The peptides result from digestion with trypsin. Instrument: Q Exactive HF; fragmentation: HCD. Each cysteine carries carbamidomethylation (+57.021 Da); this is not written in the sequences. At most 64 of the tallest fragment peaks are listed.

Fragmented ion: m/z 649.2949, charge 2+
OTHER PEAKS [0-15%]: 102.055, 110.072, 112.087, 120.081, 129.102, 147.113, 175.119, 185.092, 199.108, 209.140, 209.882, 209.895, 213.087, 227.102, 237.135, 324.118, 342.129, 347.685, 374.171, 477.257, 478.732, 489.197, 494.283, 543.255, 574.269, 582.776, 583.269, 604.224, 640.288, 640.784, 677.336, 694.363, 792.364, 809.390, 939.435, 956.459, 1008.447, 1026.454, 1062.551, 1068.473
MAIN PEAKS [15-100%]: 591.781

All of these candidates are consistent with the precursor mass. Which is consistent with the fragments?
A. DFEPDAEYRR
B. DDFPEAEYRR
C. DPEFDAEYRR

Answer: C

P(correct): 99%
Interpreted peaks: 175.119: y1 | 494.283: y3 | 694.363: y5 | 347.685: y5^2 | 809.390: y6 | 956.459: y7 | 478.732: y7^2 | 543.255: y8^2 | 591.781: y9^2 | 213.087: b2 | 342.129: b3 | 489.197: b4 | 604.224: b5 | 477.257: y3-NH3 | 677.336: y5-NH3 | 792.364: y6-NH3 | 939.435: y7-NH3 | 1068.473: y8-NH3 | 582.776: y9-H2O^2 | 583.269: y9-NH3^2 | 324.118: b3-H2O | 185.092: a2 | 640.288: parent-H2O^2 | 640.784: parent-NH3^2 | 199.108: int. PE-CO | 227.102: int. PE | 374.171: int. PEF | 102.055: imm E | 112.087: imm R-NH3 | 120.081: imm F